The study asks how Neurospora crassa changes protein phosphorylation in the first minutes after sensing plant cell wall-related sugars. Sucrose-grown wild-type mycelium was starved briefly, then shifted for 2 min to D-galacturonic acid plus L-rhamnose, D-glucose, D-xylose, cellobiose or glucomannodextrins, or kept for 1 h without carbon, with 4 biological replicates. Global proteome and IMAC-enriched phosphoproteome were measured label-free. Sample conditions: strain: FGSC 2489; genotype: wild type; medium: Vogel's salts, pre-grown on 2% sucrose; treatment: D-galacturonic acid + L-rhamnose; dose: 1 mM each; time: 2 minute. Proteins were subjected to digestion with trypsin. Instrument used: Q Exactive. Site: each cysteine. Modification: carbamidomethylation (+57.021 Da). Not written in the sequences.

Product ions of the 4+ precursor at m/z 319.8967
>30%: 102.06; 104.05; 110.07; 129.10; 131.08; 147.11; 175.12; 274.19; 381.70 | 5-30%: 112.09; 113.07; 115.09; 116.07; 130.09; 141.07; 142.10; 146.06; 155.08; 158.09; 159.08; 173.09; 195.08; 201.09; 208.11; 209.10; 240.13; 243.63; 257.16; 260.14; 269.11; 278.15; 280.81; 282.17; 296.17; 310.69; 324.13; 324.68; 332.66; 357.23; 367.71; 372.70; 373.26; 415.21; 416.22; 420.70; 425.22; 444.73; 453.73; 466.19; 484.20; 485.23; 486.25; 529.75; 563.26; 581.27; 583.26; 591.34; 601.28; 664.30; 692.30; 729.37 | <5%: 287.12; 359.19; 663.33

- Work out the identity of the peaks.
  * 147.11 = y1
* 278.15 = y2
* 415.21 = y3
* 208.11 = y3^2
* 486.25 = y4
* 243.63 = y4^2
* 601.28 = y5
* 729.37 = y6
* 529.75 = y9^2
* 129.10 = y1-18
* 130.09 = y1-17
* 260.14 = y2-18
* 583.26 = y5-18
* 420.70 = y7-18^2
* 485.23 = y8-18^2
* 324.13 = DAH internal
* 102.06 = imm E
* 104.05 = imm M
* 110.07 = imm H

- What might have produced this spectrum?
  MSAEEKDAHMK [near certain]

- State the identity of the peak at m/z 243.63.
  The m/z 243.63 peak is y4^2, meaning the last 4 residues (AHMK), charge 2+.